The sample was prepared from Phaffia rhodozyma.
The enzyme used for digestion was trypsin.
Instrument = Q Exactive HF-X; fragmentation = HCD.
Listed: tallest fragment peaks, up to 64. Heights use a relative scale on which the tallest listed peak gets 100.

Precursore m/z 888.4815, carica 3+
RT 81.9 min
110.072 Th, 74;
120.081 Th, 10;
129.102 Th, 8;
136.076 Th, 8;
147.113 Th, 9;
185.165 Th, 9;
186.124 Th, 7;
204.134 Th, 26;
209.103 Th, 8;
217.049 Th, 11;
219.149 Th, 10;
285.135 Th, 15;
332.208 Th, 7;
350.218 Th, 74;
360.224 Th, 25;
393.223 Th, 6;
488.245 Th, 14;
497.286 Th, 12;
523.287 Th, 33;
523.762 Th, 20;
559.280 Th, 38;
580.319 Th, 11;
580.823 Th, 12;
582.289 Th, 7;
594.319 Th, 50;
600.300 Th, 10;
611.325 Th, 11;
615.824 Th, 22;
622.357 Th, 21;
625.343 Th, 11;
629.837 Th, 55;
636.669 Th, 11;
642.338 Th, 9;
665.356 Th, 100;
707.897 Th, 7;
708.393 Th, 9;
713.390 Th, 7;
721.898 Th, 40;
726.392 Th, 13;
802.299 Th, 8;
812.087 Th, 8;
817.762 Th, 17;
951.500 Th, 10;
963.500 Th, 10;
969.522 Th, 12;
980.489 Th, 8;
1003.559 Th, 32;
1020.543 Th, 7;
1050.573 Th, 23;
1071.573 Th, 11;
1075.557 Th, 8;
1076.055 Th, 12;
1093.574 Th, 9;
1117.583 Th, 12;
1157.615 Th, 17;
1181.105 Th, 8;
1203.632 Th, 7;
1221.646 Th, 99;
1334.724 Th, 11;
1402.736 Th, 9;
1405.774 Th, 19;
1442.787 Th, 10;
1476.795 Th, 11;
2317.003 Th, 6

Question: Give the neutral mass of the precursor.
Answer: The expression (m/z − 1.00728) × 3 evaluates to 2662.423 Da.

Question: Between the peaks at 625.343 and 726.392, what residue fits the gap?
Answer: gap=101.049; residue=threonine (T); residue mass=101.048

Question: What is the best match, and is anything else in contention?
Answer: VLHFQTPQVHAALPSNTTVVYGVGK (almost certain, 99%)

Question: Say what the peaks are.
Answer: 110.07 immonium H | 120.08 immonium F | 129.10 y1-H2O | 136.08 immonium Y | 147.11 y1 | 185.17 a2 | 186.12 y2-H2O | 204.13 y2 | 209.10 int. HA | 285.14 int. HF | 332.21 b3-H2O | 350.22 b3 | 360.22 y4 | 393.22 int. HAAL | 497.29 b4 | 523.29 y5 | 594.32 b10^2+ | 600.30 int. PSNTTV | 611.33 y12^2+ | 622.36 y6 | 625.34 b5 | 629.84 b11^2+ | 665.36 b12^2+ | 713.39 b13-NH3^2+ | 721.90 b13^2+ | 726.39 b6 | 817.76 y23^3+ | 951.50 b8 | 963.50 b18-NH3^2+ | 969.52 y19^2+ | 1020.54 y10-NH3 | 1050.57 b9 | 1075.56 y21-NH3^2+ | 1076.06 y21-NH3^2+ 13C | 1157.62 y22^2+ | 1203.63 y12-H2O | 1221.65 y12 | 1334.72 y13 | 1405.77 y14 | 1442.79 b13 | 1476.80 y15